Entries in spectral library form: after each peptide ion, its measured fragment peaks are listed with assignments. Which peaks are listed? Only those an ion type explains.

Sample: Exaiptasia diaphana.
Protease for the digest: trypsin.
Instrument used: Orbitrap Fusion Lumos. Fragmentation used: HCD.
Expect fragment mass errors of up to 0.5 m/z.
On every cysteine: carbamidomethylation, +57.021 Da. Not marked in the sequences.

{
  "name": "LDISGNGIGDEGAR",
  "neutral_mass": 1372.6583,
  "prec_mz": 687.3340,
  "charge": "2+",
  "mz": [175.2,201.1,229.2,303.3,342.2,359.2,432.3,573.5,604.4,605.3,657.5,774.4,775.5,888.5,945.5,946.5,1032.5,1033.5],
  "h": [0.723,0.555,0.572,0.243,0.287,0.242,0.579,0.291,0.613,0.266,0.247,0.466,0.281,0.391,0.691,0.376,1.000,0.359],
  "assignment": ["y1","a2","b2","y3","b3","y7++","y4","y12++","y6","y6 isotope","b7","y8","y8 isotope","y9","y10","y10 isotope","y11","y11 isotope"]
}
P(correct): 99%